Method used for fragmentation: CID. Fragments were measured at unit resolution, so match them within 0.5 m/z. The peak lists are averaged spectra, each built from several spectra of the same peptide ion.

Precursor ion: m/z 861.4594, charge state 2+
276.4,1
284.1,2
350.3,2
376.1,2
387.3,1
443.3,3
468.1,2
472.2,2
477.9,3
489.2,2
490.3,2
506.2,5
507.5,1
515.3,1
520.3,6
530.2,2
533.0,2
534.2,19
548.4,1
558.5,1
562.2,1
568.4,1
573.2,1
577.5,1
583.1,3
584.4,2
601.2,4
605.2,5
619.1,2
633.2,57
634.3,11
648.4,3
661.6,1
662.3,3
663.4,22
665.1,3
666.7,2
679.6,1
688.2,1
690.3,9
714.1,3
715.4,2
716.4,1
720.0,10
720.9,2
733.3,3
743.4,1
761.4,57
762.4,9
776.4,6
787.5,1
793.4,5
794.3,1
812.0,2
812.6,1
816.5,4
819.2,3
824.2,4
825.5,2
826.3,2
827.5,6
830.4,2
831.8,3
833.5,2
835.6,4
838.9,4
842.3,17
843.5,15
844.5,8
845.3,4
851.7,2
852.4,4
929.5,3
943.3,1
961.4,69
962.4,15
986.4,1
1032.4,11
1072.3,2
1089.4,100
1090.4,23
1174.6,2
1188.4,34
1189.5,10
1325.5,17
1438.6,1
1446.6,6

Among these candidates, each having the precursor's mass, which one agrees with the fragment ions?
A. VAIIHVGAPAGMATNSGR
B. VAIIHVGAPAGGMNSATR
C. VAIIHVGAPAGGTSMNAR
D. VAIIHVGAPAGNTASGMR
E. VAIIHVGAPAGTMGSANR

VAIIHVGAPAGGMNSATR, option B. Matched b and y ions by option: 19 for A, 24 for B, 20 for C, 19 for D and 18 for E.

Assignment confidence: 99%
Assigned peaks: {"y12": 1089.4, "y10": 961.4, "b8": 761.4, "b6": 633.2, "y13": 1188.4, "y12 iso1": 1090.4, "y14 2+": 663.4, "b5": 534.2, "y14": 1325.5, "y10 iso1": 962.4, "b6 iso1": 634.3, "y11": 1032.4, "y15 2+": 720.0, "y13 iso1": 1189.5, "b8 iso1": 762.4, "b7": 690.3, "b16": 1446.6, "y8": 793.4, "a5": 506.2, "a6": 605.2, "parent-H2O 2+": 852.4, "a8": 733.3, "b10": 929.5, "a7": 662.3, "y17 2+": 812.0, "y8 iso1": 794.3}